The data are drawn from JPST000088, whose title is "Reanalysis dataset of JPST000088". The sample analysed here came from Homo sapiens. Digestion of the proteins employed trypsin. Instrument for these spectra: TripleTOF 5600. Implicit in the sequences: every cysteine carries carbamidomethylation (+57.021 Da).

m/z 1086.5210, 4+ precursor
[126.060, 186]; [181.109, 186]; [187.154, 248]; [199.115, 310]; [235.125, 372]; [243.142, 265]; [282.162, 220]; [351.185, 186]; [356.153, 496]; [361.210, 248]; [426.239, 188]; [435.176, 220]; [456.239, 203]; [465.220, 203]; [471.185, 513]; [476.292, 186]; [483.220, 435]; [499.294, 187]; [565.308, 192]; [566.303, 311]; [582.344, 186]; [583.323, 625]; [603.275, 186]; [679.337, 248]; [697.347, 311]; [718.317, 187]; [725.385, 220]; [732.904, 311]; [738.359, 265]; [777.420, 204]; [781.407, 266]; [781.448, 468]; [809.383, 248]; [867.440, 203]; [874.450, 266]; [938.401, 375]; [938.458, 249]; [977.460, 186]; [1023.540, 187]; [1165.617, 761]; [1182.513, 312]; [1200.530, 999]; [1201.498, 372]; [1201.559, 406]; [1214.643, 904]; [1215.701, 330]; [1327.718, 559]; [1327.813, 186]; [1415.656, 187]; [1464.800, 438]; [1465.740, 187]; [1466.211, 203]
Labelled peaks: 582.344 -> y4; 874.450 -> y6; 1214.643 -> y9; 1327.718 -> y10; 1464.800 -> y11; 732.904 -> y11 2+; 583.323 -> y13 3+; 1165.617 -> y19 2+; 777.420 -> y19 3+; 697.347 -> b7; 565.308 -> b6-H2O; 679.337 -> b7-H2O; 483.220 -> int. PPSSN; 603.275 -> int. PTGAEF
Possible peptides: {"TLPPSSNPTGAEFDPEEDEPTLEAAWPHLQLVYEFFLR": "tentative"}